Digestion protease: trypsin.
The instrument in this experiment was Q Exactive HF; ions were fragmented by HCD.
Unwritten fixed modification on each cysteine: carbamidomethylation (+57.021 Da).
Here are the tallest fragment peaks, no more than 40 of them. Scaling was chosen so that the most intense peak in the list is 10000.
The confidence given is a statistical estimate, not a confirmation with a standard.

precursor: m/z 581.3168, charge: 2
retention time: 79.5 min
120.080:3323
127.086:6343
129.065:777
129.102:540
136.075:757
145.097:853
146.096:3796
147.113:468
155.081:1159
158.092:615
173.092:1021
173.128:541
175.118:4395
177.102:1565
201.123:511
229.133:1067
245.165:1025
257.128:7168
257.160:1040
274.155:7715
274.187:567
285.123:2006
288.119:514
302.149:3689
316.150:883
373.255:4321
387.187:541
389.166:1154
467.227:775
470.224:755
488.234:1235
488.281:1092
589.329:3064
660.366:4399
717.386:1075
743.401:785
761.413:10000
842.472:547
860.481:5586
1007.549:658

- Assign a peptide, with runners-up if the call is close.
  (+26)-QFVTATDVVR
Match probability: 90%

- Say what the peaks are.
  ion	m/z
y1	175.118
y2	274.187
y3	373.255
y4	488.281
y5	589.329
y6	660.366
y7	761.413
y8	860.481
y9	1007.549
b1	155.081
b2	302.149
y1-NH3	158.092
y2-NH3	257.160
y7-H2O	743.401
y8-H2O	842.472
b2-NH3	285.123
a1	127.086
a2	274.155
internal TA-CO	145.097
internal TA	173.092
internal VT-CO	173.128
internal VT	201.123
internal ATD	288.119
internal TDV	316.150
internal ATDV	387.187
internal TATD	389.166
imm F	120.080

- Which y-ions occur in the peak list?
  y1, y2, y3, y4, y5, y6, y7, y8 and y9.

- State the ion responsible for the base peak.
  Peak at m/z 761.413, assigned y7: the last 7 residues (TATDVVR), charge 1+.